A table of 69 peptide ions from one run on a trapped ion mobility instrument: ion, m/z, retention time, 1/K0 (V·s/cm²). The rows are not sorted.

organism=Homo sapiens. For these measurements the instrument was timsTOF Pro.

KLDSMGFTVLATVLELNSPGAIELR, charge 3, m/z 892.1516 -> 1/K0 1.005, RT 107.2 min
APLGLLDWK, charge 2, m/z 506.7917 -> 1/K0 0.851, RT 73.3 min
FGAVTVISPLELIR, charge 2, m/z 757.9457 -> 1/K0 1.011, RT 96.5 min
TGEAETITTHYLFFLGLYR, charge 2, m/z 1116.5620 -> 1/K0 1.326, RT 97.6 min
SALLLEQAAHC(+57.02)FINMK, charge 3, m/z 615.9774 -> 1/K0 0.874, RT 80.9 min
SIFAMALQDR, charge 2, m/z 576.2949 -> 1/K0 0.923, RT 64.0 min
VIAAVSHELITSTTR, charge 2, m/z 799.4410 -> 1/K0 1.108, RT 45.8 min
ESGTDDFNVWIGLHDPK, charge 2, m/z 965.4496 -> 1/K0 1.160, RT 69.6 min
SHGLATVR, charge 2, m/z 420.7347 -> 1/K0 0.785, RT 4.9 min
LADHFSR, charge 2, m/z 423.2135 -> 1/K0 0.801, RT 17.0 min
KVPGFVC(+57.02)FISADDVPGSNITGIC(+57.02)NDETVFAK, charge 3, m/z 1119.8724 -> 1/K0 1.084, RT 90.4 min
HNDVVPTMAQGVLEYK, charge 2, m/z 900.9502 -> 1/K0 1.119, RT 56.4 min
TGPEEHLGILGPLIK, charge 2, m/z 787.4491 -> 1/K0 1.071, RT 68.4 min
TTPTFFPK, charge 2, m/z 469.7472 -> 1/K0 0.792, RT 45.6 min
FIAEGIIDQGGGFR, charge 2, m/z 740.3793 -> 1/K0 0.999, RT 68.1 min
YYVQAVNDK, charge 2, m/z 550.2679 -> 1/K0 0.882, RT 38.6 min
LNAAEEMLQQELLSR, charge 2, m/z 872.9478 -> 1/K0 1.098, RT 77.9 min
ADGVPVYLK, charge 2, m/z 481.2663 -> 1/K0 0.832, RT 44.2 min
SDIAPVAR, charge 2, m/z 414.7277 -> 1/K0 0.758, RT 24.4 min
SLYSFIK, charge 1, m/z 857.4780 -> 1/K0 1.208, RT 54.6 min
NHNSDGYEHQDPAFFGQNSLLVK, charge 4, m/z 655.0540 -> 1/K0 0.912, RT 57.7 min
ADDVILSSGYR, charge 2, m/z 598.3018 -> 1/K0 0.905, RT 43.9 min
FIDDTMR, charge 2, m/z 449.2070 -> 1/K0 0.814, RT 35.2 min
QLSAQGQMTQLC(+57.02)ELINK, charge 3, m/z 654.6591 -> 1/K0 0.893, RT 72.4 min
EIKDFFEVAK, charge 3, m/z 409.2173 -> 1/K0 0.775, RT 55.7 min
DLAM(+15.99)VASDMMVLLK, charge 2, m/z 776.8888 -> 1/K0 1.050, RT 106.8 min
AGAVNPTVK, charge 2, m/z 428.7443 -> 1/K0 0.773, RT 17.2 min
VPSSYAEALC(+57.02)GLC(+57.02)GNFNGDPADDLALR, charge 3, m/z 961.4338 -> 1/K0 1.021, RT 88.4 min
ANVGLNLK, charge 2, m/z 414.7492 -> 1/K0 0.773, RT 34.8 min
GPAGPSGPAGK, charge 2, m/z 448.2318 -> 1/K0 0.772, RT 11.3 min
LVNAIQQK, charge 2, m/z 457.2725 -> 1/K0 0.803, RT 23.3 min
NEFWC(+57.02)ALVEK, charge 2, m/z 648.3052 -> 1/K0 0.940, RT 69.9 min
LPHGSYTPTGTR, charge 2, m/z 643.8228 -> 1/K0 0.933, RT 23.7 min
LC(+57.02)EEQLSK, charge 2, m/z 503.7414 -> 1/K0 0.828, RT 31.9 min
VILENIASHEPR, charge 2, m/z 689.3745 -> 1/K0 1.020, RT 42.9 min
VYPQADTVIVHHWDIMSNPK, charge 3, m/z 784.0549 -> 1/K0 1.015, RT 61.7 min
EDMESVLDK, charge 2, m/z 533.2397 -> 1/K0 0.853, RT 42.4 min
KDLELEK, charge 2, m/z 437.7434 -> 1/K0 0.805, RT 16.1 min
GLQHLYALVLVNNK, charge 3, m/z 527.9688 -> 1/K0 0.832, RT 66.2 min
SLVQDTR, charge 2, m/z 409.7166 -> 1/K0 0.770, RT 28.0 min
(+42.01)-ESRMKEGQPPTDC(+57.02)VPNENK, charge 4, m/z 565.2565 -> 1/K0 0.825, RT 17.0 min
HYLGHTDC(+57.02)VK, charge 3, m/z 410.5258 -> 1/K0 0.794, RT 13.8 min
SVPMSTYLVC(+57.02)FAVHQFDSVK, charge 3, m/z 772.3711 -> 1/K0 0.907, RT 97.4 min
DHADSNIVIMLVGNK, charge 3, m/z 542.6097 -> 1/K0 0.824, RT 70.6 min
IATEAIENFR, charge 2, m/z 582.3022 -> 1/K0 0.884, RT 47.6 min
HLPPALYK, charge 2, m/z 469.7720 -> 1/K0 0.833, RT 37.9 min
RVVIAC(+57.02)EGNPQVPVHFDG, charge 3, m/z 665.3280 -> 1/K0 0.867, RT 55.6 min
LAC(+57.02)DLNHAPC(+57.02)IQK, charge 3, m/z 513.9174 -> 1/K0 0.811, RT 35.9 min
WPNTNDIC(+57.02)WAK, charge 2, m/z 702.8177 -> 1/K0 0.963, RT 59.7 min
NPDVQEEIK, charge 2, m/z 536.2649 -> 1/K0 0.857, RT 28.9 min
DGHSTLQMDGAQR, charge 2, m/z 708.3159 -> 1/K0 0.959, RT 23.6 min
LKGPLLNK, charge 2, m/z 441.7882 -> 1/K0 0.808, RT 24.5 min
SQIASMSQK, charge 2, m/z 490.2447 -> 1/K0 0.826, RT 18.2 min
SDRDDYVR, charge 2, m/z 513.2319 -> 1/K0 0.842, RT 8.8 min
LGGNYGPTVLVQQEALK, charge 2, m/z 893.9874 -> 1/K0 1.123, RT 63.6 min
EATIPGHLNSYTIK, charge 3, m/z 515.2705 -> 1/K0 0.890, RT 45.2 min
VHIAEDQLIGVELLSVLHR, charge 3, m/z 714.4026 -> 1/K0 0.995, RT 89.2 min
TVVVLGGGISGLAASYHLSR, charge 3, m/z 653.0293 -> 1/K0 0.972, RT 73.7 min
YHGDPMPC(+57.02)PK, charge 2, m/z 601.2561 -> 1/K0 0.872, RT 23.4 min
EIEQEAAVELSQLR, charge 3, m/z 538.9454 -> 1/K0 0.874, RT 66.3 min
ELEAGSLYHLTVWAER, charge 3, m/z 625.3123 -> 1/K0 0.865, RT 73.8 min
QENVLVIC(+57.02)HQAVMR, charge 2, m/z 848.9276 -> 1/K0 1.059, RT 47.0 min
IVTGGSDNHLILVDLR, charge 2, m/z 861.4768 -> 1/K0 1.122, RT 62.8 min
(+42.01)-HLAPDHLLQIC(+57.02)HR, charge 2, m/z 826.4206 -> 1/K0 1.083, RT 75.6 min
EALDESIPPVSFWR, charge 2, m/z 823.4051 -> 1/K0 1.049, RT 83.9 min
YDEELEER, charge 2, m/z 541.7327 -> 1/K0 0.867, RT 27.2 min
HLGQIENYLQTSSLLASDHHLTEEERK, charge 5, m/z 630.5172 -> 1/K0 0.883, RT 60.9 min
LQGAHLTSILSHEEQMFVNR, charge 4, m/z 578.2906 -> 1/K0 0.840, RT 68.5 min
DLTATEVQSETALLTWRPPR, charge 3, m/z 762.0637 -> 1/K0 1.008, RT 81.8 min